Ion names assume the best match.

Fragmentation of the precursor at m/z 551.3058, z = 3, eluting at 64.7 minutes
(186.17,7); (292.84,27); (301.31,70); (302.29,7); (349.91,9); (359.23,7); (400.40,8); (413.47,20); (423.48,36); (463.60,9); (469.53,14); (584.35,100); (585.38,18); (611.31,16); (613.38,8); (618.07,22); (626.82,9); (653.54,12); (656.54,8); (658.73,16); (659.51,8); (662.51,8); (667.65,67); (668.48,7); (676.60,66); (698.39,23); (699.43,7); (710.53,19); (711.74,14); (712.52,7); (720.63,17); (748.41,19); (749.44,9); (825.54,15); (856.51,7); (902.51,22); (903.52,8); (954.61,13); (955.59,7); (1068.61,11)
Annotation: 584.35 y6, 301.31 y3, 667.65 b12-H2O²⁺, 676.60 b12²⁺, 292.84 y6²⁺, 698.39 y7, 618.07 b11-H2O²⁺, 413.47 b7²⁺, 710.53 b6, 585.38 y6 M+1, 720.63 y13²⁺, 611.31 b5, 825.54 b7, 954.61 b8, 1068.61 b9, 349.91 y7²⁺, 626.82 b11²⁺, 400.40 y4, 186.17 y2-H2O, 699.43 y7 M+1, 955.59 b8 M+1
Top hit: IVK(+57.02)VNVDENPSVPGK - leaning, 70%
Neutral mass: 1650.896 Da

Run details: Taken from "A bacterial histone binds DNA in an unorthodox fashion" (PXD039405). Recorded for this sample: organism: Bdellovibrio bacteriovorus; material: cells; extract: sucrose gradient top fraction (soluble cytosolic proteins); method: LTQ Orbitrap Velos, CID, 120 min stepped gradient. Proteolysis: trypsin. Fragmentation method: CID. Fragment tolerance: 0.5 m/z.